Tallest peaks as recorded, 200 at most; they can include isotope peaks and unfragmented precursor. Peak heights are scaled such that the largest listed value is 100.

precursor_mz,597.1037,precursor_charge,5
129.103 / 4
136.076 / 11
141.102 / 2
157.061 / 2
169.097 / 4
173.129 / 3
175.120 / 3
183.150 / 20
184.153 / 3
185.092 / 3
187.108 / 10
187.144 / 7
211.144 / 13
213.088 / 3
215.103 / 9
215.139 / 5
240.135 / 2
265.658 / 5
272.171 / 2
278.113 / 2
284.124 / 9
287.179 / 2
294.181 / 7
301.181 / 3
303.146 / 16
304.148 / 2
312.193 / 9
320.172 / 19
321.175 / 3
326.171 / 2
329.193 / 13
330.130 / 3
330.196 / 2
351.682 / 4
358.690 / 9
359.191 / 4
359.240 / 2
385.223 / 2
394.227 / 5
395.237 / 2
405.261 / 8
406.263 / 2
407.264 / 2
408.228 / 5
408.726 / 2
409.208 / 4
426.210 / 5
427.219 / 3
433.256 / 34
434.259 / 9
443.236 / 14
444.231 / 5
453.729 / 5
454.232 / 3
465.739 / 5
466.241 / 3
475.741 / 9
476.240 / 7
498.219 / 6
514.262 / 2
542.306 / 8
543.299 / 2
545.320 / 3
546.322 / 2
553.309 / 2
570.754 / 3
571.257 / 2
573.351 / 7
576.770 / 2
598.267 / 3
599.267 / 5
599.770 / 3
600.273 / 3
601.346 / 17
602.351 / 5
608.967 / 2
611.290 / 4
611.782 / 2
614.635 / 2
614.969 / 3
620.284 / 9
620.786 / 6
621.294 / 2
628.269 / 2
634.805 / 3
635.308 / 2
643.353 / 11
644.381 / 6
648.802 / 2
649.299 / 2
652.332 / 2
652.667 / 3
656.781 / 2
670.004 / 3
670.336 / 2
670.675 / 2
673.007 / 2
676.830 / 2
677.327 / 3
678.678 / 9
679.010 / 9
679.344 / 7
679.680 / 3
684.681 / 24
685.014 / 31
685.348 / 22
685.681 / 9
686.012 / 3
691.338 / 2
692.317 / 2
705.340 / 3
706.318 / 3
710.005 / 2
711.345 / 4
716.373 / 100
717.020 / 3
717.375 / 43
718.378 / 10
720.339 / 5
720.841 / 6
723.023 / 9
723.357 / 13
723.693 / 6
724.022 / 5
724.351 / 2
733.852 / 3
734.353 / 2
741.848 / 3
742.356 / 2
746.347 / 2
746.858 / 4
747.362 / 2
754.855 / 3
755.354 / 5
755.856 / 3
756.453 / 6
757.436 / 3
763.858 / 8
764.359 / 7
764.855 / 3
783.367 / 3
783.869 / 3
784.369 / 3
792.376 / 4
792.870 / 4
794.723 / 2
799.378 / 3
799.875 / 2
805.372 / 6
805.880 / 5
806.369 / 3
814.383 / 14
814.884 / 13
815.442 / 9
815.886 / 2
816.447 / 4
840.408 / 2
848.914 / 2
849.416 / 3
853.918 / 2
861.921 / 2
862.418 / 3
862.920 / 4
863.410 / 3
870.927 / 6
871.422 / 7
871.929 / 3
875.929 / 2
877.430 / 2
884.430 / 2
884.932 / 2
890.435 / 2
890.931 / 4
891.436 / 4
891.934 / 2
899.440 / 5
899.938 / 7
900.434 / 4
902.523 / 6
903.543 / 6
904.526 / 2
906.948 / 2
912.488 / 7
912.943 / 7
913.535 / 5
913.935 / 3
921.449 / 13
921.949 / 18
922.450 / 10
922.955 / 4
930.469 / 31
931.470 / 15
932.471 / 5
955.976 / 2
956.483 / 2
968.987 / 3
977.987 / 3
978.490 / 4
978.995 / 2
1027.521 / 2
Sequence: YRIPADVDPLTITSSLSSDGVLTVNGPR with a calcium ion in place of two protons (+37.947 Da) (unlocalised)
Probability correct: 0.90
Could also be: none in contention
Fragment ions: 175.120 [y1]; 272.171 [y2]; 329.193 [y3]; 443.236 [y4]; 542.306 [y5]; 643.353 [y6]; 576.770 [y11^2]; 620.284 [y12^2]; 676.830 [y13^2]; 720.339 [y14^2]; 763.858 [y15^2]; 814.383 [y16^2]; 870.927 [y17^2]; 921.449 [y18^2]; 977.987 [y19^2]; 320.172 [b2]; 433.256 [b3]; 265.658 [b4^2]; 601.346 [b5]; 716.373 [b6]; 358.690 [b6^2]; 815.442 [b7]; 408.228 [b7^2]; 930.469 [b8]; 465.739 [b8^2]; 1027.521 [b9]; 514.262 [b9^2]; 426.210 [y4-NH3]; 711.345 [y14-H2O^2]; 754.855 [y15-H2O^2]; 755.354 [y15-NH3^2]; 805.372 [y16-H2O^2]; 861.921 [y17-H2O^2]; 862.418 [y17-NH3^2]; 912.943 [y18-NH3^2]; 968.987 [y19-H2O^2]; 303.146 [b2-NH3]; 405.261 [a3]; 573.351 [a5]; 141.102 [internal PA-CO]; 169.097 [internal PA]; 183.150 [internal IP-CO]; 185.092 [internal DP-CO]; 187.108 [internal DV-CO]; 187.144 [internal LT-CO]; 211.144 [internal IP]; 213.088 [internal DP]; 215.103 [internal DV]; 215.139 [internal LT]; 284.124 [internal PAD]; 294.181 [internal PLT-H2O]; 312.193 [internal PLT]; 326.171 [internal DPL]; 330.130 [internal DVD]; 427.219 [internal DPLT]; 498.219 [internal PADVD]; 136.076 [imm(Y)]; 184.153 [internal IP-CO M+1]; 304.148 [b2-NH3 M+1]; 321.175 [b2 M+1]; 330.196 [y3 M+1]; 359.191 [b6^2 M+1]; 406.263 [a3 M+1]; 408.726 [b7^2 M+1]; 434.259 [b3 M+1]; 466.241 [b8^2 M+1]; 602.351 [b5 M+1]; 620.786 [y12^2 M+1]; 621.294 [y12^2 M+2]; 677.327 [y13^2 M+1]; 717.375 [b6 M+1]; 718.378 [b6 M+2]; 720.841 [y14^2 M+1]; 755.856 [y15-NH3^2 M+1]; 764.359 [y15^2 M+1]; 764.855 [y15^2 M+2]; 805.880 [y16-H2O^2 M+1]; 814.884 [y16^2 M+1]; 816.447 [b7 M+1]; 862.920 [y17-NH3^2 M+1]; 871.422 [y17^2 M+1]; 871.929 [y17^2 M+2]; 921.949 [y18^2 M+1]; 922.450 [y18^2 M+2]; 922.955 [y18^2 M+3]; 931.470 [b8 M+1]; 932.471 [b8 M+2]; 978.490 [y19^2 M+1]; 978.995 [y19^2 M+2]

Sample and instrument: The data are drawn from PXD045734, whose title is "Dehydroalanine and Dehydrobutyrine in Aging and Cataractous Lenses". The sample originates from Homo sapiens. Recorded for this sample: material: lens fiber cells; extract: urea-insoluble fraction. The digestion used trypsin. Setup: Q Exactive, HCD.